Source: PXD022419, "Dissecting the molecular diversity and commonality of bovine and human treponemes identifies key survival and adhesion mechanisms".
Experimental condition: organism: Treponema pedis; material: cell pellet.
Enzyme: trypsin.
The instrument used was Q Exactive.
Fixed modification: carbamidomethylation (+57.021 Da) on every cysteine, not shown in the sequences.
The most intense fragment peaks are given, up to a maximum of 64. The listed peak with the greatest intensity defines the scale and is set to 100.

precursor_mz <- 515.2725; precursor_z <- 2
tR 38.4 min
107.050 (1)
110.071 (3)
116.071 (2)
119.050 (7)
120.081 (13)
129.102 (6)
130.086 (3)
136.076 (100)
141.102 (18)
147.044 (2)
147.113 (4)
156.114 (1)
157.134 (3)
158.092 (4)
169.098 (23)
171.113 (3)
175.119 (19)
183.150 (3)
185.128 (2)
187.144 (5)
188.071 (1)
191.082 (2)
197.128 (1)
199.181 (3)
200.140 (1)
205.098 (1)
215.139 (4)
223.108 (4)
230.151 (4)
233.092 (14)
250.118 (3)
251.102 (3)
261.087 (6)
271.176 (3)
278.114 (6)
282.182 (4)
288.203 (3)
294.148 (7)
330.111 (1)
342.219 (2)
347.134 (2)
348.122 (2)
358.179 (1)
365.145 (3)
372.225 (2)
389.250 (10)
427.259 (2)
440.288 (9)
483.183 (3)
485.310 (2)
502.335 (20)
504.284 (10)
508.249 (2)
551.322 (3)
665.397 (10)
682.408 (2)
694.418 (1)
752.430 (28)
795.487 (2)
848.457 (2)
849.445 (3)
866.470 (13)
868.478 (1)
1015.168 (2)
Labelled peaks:
- y1 +R, 175.119
- y2 +L, 288.203
- y3 +T, 389.250
- y4 +L, 502.335
- y5 +Y, 665.397
- y6 +S, 752.430
- y7 +N, 866.470
- b2 +YN, 278.114
- b3 +S, 365.145
- y1-NH3, 158.092
- y2-NH3, 271.176
- y3-NH3, 372.225
- y4-NH3, 485.310
- y7-H2O, 848.457
- y7-NH3, 849.445
- b2-NH3, 261.087
- b3-H2O, 347.134
- b3-NH3, 348.122
- a2, 250.118
- internal LT-CO, 187.144
- internal LT-H2O, 197.128
- internal LT, 215.139
- internal SY-CO, 223.108
- internal SY-H2O, 233.092
- internal SY, 251.102
- immonium Y, 136.076
Peptide call: YNSYLTLR, 99%
Modified residues: none
Formula: C47H72N12O14
Calculated mass: 1028.5291 Da
Error: +1.3 ppm
Observed mass: 1028.530 Da
Residues whose order the peaks leave open: none